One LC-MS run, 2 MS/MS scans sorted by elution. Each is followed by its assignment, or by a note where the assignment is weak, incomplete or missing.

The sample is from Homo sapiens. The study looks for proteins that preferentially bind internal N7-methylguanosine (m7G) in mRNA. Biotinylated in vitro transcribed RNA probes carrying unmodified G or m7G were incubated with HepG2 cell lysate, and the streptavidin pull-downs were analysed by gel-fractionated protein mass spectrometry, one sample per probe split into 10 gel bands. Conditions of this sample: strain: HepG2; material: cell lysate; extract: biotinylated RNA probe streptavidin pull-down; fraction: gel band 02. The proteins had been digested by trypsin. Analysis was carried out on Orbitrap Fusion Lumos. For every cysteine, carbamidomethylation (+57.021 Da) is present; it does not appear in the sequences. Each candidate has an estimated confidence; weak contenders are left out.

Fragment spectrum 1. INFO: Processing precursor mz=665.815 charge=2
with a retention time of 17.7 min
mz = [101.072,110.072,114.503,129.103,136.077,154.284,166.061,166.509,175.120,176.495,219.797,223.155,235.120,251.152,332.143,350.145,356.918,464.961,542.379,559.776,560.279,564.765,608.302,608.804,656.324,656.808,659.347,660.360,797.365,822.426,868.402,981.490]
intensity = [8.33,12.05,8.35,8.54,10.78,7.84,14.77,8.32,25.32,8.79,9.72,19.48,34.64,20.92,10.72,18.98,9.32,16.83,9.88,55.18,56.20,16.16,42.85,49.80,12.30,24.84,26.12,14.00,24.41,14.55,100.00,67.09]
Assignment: DPHLACVAYER
Confidence: 0.95
Measured neutral mass: 1329.615 Da
Fragment ions: 868.402 y7, 981.490 y8, 560.279 y9^2+ 13C, 559.776 y9^2+, 608.804 y10^2+ 13C, 608.302 y10^2+, 235.120 int. PH, 175.120 y1, 656.808 p-H2O^2+, 797.365 y6, 251.152 int. HL, 223.155 int. HL-CO, 350.145 b3, 110.072 imm. H, 136.077 imm. Y

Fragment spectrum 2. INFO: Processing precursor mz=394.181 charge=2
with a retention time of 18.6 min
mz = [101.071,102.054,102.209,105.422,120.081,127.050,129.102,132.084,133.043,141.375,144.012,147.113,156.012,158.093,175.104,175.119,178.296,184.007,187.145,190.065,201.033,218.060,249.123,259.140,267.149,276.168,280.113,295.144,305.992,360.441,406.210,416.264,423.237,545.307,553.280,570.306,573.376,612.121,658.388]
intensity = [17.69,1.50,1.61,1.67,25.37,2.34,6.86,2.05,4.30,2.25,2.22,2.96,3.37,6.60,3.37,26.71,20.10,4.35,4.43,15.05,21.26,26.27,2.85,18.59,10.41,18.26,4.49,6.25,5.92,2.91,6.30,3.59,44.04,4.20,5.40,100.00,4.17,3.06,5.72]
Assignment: unassigned
Measured neutral mass: 786.347 Da